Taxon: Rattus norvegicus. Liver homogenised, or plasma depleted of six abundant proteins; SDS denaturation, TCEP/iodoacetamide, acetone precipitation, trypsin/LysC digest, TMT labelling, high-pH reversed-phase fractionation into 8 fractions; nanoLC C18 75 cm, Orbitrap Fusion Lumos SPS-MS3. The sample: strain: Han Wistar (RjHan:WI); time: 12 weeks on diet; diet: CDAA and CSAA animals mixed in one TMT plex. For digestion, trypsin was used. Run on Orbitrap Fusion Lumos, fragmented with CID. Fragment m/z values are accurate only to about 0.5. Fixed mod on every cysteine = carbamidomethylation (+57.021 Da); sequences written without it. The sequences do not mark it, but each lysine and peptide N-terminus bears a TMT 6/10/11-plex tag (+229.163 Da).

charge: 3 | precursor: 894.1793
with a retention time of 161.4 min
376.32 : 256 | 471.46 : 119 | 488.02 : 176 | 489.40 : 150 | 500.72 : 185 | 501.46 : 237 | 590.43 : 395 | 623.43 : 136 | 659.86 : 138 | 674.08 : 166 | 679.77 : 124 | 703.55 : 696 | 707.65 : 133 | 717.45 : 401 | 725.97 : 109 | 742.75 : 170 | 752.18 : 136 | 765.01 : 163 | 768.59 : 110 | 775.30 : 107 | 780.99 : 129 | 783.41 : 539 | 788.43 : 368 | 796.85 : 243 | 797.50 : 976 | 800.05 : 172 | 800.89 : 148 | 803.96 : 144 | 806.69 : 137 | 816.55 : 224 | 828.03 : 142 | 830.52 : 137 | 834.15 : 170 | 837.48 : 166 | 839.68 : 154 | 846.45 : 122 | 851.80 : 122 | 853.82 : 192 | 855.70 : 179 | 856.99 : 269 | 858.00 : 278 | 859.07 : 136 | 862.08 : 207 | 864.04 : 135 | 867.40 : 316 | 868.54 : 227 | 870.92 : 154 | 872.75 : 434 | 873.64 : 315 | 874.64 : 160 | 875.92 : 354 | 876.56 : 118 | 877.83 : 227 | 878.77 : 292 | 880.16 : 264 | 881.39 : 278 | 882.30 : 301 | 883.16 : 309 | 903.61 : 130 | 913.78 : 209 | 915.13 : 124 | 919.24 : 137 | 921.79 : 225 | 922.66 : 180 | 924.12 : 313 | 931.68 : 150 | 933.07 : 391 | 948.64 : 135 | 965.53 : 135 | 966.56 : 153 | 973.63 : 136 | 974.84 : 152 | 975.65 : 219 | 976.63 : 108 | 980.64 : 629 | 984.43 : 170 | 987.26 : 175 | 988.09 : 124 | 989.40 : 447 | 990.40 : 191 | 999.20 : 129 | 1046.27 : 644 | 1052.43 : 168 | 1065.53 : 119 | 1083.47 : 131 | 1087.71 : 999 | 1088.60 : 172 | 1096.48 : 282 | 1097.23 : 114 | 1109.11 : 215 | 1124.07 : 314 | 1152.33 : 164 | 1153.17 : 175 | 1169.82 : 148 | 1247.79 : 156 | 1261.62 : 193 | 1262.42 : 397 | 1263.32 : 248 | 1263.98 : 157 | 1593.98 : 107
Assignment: LKLQGSCTSCPSSIITLK (99%)
PTMs: only the fixed ones | Molecular formula: C108[13C]12H209N26[15N]3O34S2 | Bonds covered: 11 of 17 | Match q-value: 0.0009 | Neutral mass: 2679.516 Da | Residues the ladder does not order: K2-C7, P11-S12
Peak labels: 376.32 y1+, 471.46 b4++ or y2-H2O+, 489.40 y2+, 590.43 y3+, 623.43 b7++, 674.08 b8++, 703.55 y4+, 717.45 b9++, 788.43 b10-H2O++, 797.50 b10++, 816.55 y5+, 903.61 y6+, 924.12 b13-H2O++, 933.07 b13++, 973.63 y7-NH3+, 980.64 b5-H2O+ or b14-H2O++, 989.40 b14++, 1046.27 b15++, 1087.71 y8+, 1088.60 y8+ 13C, 1153.17 b17++, 1169.82 y17++, 1247.79 y9+, 1593.98 b10+